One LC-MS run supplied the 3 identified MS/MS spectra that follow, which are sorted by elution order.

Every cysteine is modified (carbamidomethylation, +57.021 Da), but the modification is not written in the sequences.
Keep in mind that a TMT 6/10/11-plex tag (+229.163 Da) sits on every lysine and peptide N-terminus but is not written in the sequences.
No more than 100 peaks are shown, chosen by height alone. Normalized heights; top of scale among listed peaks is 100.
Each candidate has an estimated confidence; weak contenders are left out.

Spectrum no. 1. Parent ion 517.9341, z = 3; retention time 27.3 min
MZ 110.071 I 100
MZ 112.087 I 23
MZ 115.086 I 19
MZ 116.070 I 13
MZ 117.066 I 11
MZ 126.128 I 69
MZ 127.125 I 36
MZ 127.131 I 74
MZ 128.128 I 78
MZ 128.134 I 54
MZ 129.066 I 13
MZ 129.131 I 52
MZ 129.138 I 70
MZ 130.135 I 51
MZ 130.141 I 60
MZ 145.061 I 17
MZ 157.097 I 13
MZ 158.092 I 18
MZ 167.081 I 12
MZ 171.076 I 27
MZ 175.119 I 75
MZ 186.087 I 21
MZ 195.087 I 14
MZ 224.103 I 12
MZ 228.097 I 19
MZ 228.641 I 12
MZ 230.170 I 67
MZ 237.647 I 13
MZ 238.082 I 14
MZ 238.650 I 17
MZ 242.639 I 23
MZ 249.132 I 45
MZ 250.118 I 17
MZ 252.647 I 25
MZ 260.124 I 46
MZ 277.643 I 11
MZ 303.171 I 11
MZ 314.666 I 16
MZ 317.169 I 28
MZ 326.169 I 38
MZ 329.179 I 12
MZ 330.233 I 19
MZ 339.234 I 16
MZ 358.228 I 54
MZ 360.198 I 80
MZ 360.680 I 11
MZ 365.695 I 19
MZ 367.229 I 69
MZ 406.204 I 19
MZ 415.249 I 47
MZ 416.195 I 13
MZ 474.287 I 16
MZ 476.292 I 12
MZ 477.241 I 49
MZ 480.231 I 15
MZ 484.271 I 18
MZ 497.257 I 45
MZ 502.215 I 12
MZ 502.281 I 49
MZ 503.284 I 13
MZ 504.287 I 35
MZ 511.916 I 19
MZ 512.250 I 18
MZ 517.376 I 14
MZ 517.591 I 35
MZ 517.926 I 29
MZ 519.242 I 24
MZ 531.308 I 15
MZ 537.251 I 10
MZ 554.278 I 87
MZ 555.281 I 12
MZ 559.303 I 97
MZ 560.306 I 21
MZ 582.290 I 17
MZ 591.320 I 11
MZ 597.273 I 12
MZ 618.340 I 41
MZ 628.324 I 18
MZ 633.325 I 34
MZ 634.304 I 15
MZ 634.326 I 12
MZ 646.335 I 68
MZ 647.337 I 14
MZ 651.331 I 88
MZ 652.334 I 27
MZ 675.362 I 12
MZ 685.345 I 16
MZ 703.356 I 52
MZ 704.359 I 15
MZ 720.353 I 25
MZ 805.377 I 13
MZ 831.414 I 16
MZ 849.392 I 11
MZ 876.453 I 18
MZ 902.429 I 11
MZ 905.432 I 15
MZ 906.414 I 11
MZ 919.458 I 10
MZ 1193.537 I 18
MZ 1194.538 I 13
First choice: HHEPSTRAGSSR selected as M+1 - 90%
Peak identities: imm H = 110.07, imm R-NH3 = 112.09, reporter ion = 126.13, reporter ion = 127.13, reporter ion = 127.13, reporter ion = 128.13, reporter ion = 128.13, reporter ion = 129.13, reporter ion = 129.14, reporter ion = 130.14, reporter ion = 130.14, y1-NH3 = 158.09, y1 = 175.12, tag ion = 230.17, b2²⁺ = 252.65, b3²⁺ = 317.17, a1 = 339.23, b4²⁺ = 365.70, b1 = 367.23, y4 = 406.20, a2 = 476.29, y5 = 477.24, b2 = 504.29, b3 = 633.33, b3 M+1 = 634.33

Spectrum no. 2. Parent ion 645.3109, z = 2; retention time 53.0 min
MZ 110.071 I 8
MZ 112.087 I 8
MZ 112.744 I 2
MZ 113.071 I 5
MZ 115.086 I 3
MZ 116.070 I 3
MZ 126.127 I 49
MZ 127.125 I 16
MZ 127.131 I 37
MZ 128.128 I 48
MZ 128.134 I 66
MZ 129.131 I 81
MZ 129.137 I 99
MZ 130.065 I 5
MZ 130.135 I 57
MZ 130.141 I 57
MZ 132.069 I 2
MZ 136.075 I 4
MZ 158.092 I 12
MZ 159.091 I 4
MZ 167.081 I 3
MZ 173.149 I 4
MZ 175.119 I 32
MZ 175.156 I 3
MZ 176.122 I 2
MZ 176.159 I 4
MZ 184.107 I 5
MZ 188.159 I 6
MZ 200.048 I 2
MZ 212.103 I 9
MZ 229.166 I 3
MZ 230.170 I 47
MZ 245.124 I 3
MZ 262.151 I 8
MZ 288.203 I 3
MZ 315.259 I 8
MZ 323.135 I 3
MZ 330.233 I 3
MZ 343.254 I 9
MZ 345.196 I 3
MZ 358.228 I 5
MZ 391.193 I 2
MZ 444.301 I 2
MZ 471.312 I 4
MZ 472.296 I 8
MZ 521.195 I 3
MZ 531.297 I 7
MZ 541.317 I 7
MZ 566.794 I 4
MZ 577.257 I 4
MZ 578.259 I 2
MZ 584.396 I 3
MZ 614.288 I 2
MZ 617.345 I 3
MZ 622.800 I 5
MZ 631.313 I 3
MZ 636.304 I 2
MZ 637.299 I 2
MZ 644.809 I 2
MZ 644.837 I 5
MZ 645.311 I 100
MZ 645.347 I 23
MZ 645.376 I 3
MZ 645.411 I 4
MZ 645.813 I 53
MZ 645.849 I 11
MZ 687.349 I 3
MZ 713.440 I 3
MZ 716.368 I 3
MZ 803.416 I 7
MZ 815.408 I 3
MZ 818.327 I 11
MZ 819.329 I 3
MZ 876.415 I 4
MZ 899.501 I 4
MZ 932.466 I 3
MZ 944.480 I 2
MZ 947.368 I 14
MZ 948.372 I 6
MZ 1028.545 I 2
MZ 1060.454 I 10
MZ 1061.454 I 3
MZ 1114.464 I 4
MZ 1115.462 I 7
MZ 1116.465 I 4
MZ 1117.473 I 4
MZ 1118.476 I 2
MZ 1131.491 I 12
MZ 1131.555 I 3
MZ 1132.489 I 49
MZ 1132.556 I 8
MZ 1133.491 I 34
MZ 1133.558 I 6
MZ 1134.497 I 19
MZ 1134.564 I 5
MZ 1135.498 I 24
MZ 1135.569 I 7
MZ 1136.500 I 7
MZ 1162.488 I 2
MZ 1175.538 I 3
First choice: PQEEGEESR - 85%; alternatively something else - 15%
Peak identities: imm R-NH3 = 112.09, reporter ion = 126.13, reporter ion = 127.13, reporter ion = 127.13, reporter ion = 128.13, reporter ion = 128.13, reporter ion = 129.13, reporter ion = 129.14, reporter ion = 130.14, reporter ion = 130.14, y1-NH3 = 158.09, y1 = 175.12, y1 M+1 = 176.12, tag ion = 230.17, y2-NH3 = 245.12, y2 = 262.15, y3 = 391.19, y5 = 577.26, y5 M+1 = 578.26, p-H2O²⁺ = 636.30, p²⁺ = 645.31

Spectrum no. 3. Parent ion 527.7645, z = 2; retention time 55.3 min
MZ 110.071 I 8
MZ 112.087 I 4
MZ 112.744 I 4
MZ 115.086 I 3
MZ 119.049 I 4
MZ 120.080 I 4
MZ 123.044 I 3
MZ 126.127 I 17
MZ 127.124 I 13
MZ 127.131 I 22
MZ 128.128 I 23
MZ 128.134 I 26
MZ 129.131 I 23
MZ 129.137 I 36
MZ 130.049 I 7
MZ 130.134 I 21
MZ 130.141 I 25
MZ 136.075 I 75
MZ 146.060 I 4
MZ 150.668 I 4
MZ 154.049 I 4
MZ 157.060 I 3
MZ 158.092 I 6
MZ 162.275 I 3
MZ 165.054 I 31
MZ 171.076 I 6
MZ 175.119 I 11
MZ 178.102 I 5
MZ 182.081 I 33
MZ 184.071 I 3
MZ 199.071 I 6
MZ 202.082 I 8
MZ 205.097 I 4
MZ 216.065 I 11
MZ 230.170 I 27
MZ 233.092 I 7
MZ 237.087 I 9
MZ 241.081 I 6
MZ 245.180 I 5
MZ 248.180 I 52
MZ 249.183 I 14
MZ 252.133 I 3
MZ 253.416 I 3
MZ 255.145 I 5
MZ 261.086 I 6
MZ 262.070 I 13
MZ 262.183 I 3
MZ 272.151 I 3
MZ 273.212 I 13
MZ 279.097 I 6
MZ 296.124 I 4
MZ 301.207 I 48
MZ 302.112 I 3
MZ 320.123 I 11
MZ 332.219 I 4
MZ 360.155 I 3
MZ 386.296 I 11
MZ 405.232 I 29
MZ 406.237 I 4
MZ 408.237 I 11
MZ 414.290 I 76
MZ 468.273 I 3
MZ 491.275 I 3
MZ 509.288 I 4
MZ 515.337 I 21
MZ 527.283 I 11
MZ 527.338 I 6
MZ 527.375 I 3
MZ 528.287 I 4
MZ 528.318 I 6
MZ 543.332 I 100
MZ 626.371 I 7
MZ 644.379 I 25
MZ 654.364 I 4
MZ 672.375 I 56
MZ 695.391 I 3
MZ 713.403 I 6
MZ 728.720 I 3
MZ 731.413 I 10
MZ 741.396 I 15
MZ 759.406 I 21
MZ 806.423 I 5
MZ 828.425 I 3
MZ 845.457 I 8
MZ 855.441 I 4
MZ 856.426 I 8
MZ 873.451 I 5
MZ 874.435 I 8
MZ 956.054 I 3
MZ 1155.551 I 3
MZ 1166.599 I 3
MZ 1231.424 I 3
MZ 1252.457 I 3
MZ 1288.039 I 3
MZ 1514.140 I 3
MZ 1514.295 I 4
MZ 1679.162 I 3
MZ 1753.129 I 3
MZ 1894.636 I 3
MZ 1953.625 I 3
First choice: ALEESNY - 99%
Peak identities: reporter ion = 126.13, reporter ion = 127.12, reporter ion = 127.13, reporter ion = 128.13, reporter ion = 128.13, reporter ion = 129.13, reporter ion = 129.14, reporter ion = 130.13, reporter ion = 130.14, imm Y = 136.08, y1 = 182.08, internal SN-H2O = 184.07, internal SN = 202.08, tag ion = 230.17, a1 = 273.21, y2-NH3 = 279.10, y2 = 296.12, b1 = 301.21, a2 = 386.30, b2 = 414.29, a3 = 515.34, b3 = 543.33, a4 = 644.38, b4-H2O = 654.36, b4 = 672.38, a5 = 731.41, b5-H2O = 741.40, b5 = 759.41, a6 = 845.46, b6-H2O = 855.44, b6-NH3 = 856.43, b6 = 873.45

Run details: The sample was taken from Homo sapiens. Conditions of this sample: strain: SK-N-SH; material: cells; extract: streptavidin enrichment of probe-labelled proteins, tryptic peptides; fraction: fraction 1. Proteolysis: trypsin. Spectra were recorded on Orbitrap Fusion using HCD fragmentation.